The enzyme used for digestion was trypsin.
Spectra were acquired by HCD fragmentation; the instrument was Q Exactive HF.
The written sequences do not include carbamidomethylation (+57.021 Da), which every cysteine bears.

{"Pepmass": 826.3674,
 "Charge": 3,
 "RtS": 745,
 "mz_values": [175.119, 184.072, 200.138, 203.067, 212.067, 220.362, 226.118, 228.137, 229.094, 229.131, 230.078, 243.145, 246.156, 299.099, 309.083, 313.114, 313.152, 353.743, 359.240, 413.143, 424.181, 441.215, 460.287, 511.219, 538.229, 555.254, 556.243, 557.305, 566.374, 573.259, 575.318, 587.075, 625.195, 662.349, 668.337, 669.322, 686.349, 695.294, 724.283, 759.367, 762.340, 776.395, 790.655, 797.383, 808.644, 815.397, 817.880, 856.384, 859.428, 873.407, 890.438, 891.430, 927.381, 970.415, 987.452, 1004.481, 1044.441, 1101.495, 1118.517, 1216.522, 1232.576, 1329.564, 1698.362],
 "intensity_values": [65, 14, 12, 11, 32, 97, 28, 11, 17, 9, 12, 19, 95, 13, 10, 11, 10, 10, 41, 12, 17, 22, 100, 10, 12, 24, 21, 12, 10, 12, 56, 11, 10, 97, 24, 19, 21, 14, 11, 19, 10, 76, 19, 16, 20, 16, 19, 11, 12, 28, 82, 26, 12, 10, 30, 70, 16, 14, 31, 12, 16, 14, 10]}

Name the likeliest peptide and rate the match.
ESNKNLENDSNNNNNNSDTIAR [99%]

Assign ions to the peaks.
460.287 -> y4, 662.349 -> y6, 246.156 -> y2, 890.438 -> y8, 776.395 -> y7, 1004.481 -> y9, 175.119 -> y1, 575.318 -> y5, 359.240 -> y3, 1118.517 -> y10, 987.452 -> y9-NH3, 873.407 -> y8-NH3, 555.254 -> b5-H2O, 668.337 -> b6-H2O, 441.215 -> b4-H2O, 556.243 -> b5-NH3, 686.349 -> b6, 759.367 -> y7-NH3, 669.322 -> b6-NH3, 243.145 -> int. NK, 229.094 -> int. NN, 1232.576 -> y11, 797.383 -> b7-H2O, 1044.441 -> b9, 815.397 -> b7, 1101.495 -> y10-NH3, 1329.564 -> y12-NH3, 557.305 -> y5-H2O, 573.259 -> b5, 200.138 -> int. NL-CO, 230.078 -> int. ND, 203.067 -> int. DS, 313.114 -> b3-H2O, 228.137 -> int. NL, 229.131 -> y2-NH3

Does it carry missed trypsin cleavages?
Missed sites: 1, after K4.

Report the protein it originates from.
F-box protein DAS1 (DAS1, P47005), residues 637 to 658.

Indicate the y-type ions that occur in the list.
y1, y2, y3, y4, y5, y6, y7, y8, y9, y10 and y11.